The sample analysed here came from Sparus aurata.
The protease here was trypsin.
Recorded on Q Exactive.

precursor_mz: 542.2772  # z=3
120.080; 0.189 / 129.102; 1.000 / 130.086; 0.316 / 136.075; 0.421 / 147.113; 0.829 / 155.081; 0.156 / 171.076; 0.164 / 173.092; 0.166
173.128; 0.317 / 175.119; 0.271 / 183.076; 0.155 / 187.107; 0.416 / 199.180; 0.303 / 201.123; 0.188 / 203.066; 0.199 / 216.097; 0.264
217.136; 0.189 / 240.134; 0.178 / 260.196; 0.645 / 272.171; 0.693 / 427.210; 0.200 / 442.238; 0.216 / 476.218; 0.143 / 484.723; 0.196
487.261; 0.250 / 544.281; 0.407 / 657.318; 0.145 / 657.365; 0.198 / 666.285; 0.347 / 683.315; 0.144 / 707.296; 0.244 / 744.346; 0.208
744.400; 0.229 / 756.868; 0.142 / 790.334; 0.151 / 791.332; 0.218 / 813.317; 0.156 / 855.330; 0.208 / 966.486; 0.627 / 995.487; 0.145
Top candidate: LSDSQKPEEHVDIK, probability 0.90
Molecular formula: C69H113N19O26
Intensity explained: 37%
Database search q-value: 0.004
Protein: Bridge-like lipid transfer protein family member 3B (BLTP3B, A0A671VSM0)
Position in protein: 602-615
Taxon: Sparus aurata
Precursor neutral mass: 1623.810 Da
Residues the ladder does not order: L1-S2, D3-K6, P7-D12
Identified fragments: 129.102: y1-H2O, 130.086: y1-NH3, 147.113: y1, 173.128: a2, 201.123: b2, 260.196: y2, 683.315: b12^2, 707.296: int(PEEHVD), 966.486: y8